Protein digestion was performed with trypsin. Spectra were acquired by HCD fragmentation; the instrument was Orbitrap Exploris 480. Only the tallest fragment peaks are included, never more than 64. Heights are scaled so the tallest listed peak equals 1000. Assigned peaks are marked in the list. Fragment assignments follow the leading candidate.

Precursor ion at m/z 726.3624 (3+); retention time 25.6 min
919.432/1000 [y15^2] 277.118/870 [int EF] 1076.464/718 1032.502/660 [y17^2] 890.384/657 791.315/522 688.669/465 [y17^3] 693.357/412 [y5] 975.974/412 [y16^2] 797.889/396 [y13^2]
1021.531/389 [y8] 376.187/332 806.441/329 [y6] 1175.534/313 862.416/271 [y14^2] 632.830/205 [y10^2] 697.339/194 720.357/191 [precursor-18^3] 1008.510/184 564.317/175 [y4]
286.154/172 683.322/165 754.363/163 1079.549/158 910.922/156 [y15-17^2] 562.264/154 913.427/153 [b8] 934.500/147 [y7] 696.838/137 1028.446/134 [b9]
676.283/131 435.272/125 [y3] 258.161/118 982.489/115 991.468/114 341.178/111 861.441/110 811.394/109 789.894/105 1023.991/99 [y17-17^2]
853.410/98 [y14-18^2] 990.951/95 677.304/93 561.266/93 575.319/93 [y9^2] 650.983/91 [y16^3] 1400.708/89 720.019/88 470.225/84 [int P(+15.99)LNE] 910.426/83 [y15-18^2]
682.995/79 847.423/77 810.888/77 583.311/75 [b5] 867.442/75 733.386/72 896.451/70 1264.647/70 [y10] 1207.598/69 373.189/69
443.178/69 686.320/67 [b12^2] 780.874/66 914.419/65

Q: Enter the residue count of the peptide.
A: 18 amino acid residues.

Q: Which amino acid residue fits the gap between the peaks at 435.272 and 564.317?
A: The gap equals 129.045 and corresponds to glutamate (E), which has a residue mass of 129.043.

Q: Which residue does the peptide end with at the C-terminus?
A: Arginine (R)

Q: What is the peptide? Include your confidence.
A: IP(+15.99)LNESQDDKSQIEEFIR
Chance of being right: 90%